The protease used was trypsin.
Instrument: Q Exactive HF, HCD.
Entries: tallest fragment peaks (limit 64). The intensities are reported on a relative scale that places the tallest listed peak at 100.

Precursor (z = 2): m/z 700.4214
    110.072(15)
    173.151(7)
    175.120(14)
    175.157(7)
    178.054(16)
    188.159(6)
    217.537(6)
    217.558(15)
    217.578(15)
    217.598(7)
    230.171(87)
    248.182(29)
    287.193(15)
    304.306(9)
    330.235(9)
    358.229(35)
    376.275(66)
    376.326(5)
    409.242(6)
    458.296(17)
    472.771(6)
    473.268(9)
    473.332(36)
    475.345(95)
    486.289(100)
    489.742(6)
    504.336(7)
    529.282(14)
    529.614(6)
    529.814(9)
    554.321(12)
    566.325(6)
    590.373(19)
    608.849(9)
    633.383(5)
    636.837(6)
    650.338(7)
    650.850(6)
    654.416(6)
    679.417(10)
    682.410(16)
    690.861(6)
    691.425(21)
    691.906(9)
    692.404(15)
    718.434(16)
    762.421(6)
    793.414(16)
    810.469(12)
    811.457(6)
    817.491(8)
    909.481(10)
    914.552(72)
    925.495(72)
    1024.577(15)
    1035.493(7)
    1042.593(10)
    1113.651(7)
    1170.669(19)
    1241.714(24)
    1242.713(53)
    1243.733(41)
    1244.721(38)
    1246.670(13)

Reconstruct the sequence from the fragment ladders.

Precursor m/z 700.4214, charge 2+, neutral mass 1398.828 Da.

Series: y; read from: C-terminus; start: water plus a proton (19.018):
y1 376.275: +357.257 = K(+229.16)
y2 475.345: +99.070 = V
y3 590.373: +115.028 = D
y4 718.434: +128.061 = Q
y5 817.491: +99.057 = V
y6 914.552: +97.061 = P
y8 1113.651: +199.099 = a gap that fits A + Q (order open)
Last y -> MH+ (whole peptide): 286.18 = G with the terminal +229.16

b ladder as read from the N-terminus, with a proton (1.007) as the base:
b1 287.193: +286.186 = G with the terminal +229.16
b2 358.229: +71.036 = A
b3 486.289: +128.060 = Q
b5 682.410: +196.121 = a gap that fits P + V (order open)
b6 810.469: +128.059 = Q
b7 925.495: +115.026 = D
Last b ion to whole peptide (MH+, less water): 456.33 = a gap that fits K(+229.16) + V (order open)

So the match is (+229.16)-GAQPVQDVK(+229.16), and its mass works out to 1398.824 Da.

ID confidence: 0.99
Matched peaks:
m/z 230.171: whole tag
m/z 287.193: b_1
m/z 330.235: a_2
m/z 358.229: b_2
m/z 376.275: y_1
m/z 458.296: a_3
m/z 475.345: y_2
m/z 486.289: b_3
m/z 590.373: y_3
m/z 654.416: a_5
m/z 682.410: b_5
m/z 691.906: parent-NH3++
m/z 692.404: parent-NH3++ 13C
m/z 718.434: y_4
m/z 810.469: b_6
m/z 817.491: y_5
m/z 914.552: y_6
m/z 925.495: b_7
m/z 1113.651: y_8